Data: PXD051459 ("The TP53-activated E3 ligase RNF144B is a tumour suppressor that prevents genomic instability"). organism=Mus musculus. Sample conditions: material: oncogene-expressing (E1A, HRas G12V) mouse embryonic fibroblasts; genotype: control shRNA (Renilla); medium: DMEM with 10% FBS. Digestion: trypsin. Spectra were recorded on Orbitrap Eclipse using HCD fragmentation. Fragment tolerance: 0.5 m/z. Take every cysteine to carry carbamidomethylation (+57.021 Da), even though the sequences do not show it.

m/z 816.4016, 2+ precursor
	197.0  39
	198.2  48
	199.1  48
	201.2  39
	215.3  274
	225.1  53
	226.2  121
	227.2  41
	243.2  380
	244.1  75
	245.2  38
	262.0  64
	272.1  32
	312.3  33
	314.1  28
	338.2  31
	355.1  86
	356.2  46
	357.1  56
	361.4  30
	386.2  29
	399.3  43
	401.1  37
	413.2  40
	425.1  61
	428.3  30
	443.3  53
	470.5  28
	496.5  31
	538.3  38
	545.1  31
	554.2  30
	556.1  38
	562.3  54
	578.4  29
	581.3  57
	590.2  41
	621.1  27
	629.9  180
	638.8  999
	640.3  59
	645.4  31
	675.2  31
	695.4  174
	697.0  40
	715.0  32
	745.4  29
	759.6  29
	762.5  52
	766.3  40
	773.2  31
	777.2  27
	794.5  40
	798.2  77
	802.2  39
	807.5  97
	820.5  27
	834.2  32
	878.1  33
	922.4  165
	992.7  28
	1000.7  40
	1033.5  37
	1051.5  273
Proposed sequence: ELLPQECSINSVDK
ID confidence: near certain
Modified residues: only the fixed ones | Elemental formula: C68H114N18O26S | Theoretical neutral mass: 1630.7872 Da | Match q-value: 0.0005 | Residues the ladder does not order: E1-L2, P4-Q5, C7-I9, N10-K14
Assigned peaks: a(2)+ = 215.3, b(2)-H2O+ = 225.1, b(2)-NH3+ = 226.2, b(2)+ = 243.2, b(3)-H2O+ = 338.2, y(5)+ = 562.3, b(5)+ = 581.3, y(11)-H2O++ = 629.9, y(11)++ = 638.8, y(12)++ = 695.4, y(7)-NH3+ = 745.4, precursor-H2O++ = 807.5, y(8)+ = 922.4, y(9)-H2O+ = 1033.5, y(9)+ = 1051.5